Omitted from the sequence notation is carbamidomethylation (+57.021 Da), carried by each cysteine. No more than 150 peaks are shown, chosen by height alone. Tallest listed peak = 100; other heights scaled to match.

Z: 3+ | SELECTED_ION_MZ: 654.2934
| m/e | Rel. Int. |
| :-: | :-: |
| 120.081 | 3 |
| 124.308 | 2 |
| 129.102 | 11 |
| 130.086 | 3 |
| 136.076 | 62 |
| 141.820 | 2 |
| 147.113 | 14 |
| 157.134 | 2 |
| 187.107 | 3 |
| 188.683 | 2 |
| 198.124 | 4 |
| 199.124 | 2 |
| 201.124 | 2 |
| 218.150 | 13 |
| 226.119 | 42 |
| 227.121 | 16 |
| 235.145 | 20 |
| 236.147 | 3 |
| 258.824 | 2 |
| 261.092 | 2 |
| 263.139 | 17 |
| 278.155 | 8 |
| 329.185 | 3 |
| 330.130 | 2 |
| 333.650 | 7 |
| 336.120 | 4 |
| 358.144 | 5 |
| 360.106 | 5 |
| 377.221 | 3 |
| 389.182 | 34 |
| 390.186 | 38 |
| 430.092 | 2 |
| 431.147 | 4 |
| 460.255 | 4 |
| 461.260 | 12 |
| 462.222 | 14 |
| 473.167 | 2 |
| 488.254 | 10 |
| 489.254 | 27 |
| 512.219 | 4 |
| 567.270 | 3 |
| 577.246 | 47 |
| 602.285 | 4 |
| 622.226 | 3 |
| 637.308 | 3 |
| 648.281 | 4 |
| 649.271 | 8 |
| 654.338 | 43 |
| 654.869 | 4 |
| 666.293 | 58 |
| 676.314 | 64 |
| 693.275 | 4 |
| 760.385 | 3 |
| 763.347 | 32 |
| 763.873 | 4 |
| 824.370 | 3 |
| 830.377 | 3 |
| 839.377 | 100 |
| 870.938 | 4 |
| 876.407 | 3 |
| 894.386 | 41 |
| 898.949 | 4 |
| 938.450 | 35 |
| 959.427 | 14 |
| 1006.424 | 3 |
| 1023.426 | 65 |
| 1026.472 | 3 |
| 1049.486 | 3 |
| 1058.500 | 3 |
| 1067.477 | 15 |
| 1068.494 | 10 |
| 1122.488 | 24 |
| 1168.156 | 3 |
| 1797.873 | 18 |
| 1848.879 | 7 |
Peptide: KFM[+15.9949]QDPMEVYVDDEAK
Assignment confidence: 99%
Calculated mass: 1959.8594 Da | Share of listed intensity explained: 65% | Bonds covered: 10 of 15 | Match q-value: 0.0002 | Organism: Spodoptera frugiperda | Order taken from the database: K1-D5, D13-E14
Annotated peaks:
m/z 147.113: y1
m/z 218.150: y2
m/z 462.222: y4
m/z 577.246: y5
m/z 676.314: y6
m/z 839.377: y7
m/z 938.450: y8
m/z 666.293: b5
m/z 333.650: b5(2+)
m/z 763.347: b6
m/z 894.386: b7
m/z 1023.426: b8
m/z 512.219: b8(2+)
m/z 1122.488: b9
m/z 129.102: y1-18
m/z 130.086: y1-17
m/z 201.124: y2-17
m/z 329.185: y3-18
m/z 1049.486: y9-18
m/z 649.271: b5-17
m/z 959.427: b8-64
m/z 1058.500: b9-64
m/z 235.145: internal VY-28
m/z 261.092: internal ME
m/z 263.139: internal VY
m/z 330.130: internal VDD
m/z 358.144: internal PME
m/z 360.106: internal DDE
m/z 473.167: internal DPME
m/z 120.081: imm F
m/z 136.076: imm Y
m/z 236.147: internal VY-28+i

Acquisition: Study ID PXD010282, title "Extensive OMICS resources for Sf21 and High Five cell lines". The study's record names Spodoptera frugiperda and Trichoplusia ni. The peptides come from proteins digested with trypsin. Note that fragments of known charge are reported as if singly charged.